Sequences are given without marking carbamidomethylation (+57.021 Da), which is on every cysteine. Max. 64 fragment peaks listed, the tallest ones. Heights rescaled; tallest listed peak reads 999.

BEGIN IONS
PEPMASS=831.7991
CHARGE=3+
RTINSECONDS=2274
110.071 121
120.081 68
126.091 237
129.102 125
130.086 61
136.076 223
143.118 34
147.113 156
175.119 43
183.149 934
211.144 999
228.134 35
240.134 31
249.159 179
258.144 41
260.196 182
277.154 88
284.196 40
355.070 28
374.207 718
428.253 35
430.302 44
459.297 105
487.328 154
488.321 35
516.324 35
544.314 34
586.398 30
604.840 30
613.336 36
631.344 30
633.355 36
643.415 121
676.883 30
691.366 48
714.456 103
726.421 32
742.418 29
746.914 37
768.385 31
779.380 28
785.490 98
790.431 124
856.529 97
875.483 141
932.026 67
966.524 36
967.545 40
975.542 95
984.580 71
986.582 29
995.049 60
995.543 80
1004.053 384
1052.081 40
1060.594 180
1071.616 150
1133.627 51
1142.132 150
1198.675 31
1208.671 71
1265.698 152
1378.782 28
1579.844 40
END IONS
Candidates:
  PLYLGSLK[Acetyl]SNIGHSQAAAGVGGIIK (high, 99%)
Formula: C112H185N31O33; Theoretical neutral mass: 2492.3751 Da; Error: +0.1 ppm; Explained intensity: 86%; Cleavages seen: 22 of 24; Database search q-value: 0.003; Residues whose order the peaks leave open: L4-G5, G22-I23
Labelled peaks:
y1: 147.113
y2: 260.196
y4: 430.302
y5: 487.328
y6: 586.398
y7: 643.415
y8: 714.456
y9: 785.490
y10: 856.529
y11: 984.580
y12: 1071.616
y13: 1208.671
y13^2: 604.840
y14: 1265.698
y14^2: 633.355
y15: 1378.782
y16^2: 746.914
y17: 1579.844
y17^2: 790.431
y18^2: 875.483
y19^2: 932.026
y20^2: 975.542
y22^2: 1060.594
y23^2: 1142.132
y24^2: 1198.675
b2: 211.144
b3: 374.207
b5: 544.314
b6: 631.344
y1-H2O: 129.102
y1-NH3: 130.086
y21-NH3^2: 995.543
y22-NH3^2: 1052.081
b6-H2O: 613.336
b7-H2O: 726.421
a2: 183.149
NI internal: 228.134
K[Acetyl]S-H2O internal: 240.134
LY-CO internal: 249.159
K[Acetyl]S internal: 258.144
LY internal: 277.154
LK[Acetyl] internal: 284.196
GSLK[Acetyl] internal: 428.253
imm. H: 110.071
imm. K(ac)-NH3: 126.091
imm. Y: 136.076
imm. K(ac): 143.118

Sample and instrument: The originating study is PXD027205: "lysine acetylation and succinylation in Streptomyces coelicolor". The sample was taken from Streptomyces coelicolor. The study maps lysine acetylation and succinylation in Streptomyces coelicolor and tests how deleting the sirtuin-type deacylases CobB1 and CobB2 changes them. Wild type was profiled for the acetylome, and wild type, ∆SccobB1 and ∆SccobB2 were quantified in three biological replicates after antibody enrichment of acetylated or succinylated peptides. Experimental condition: strain: M145; material: mycelium cells; medium: TSB with 50 mM glucose; time: log phase, 2 days. Proteins were cut into peptides with trypsin. The peptide ions were fragmented by HCD; the mass spectrometer was Q Exactive HF-X.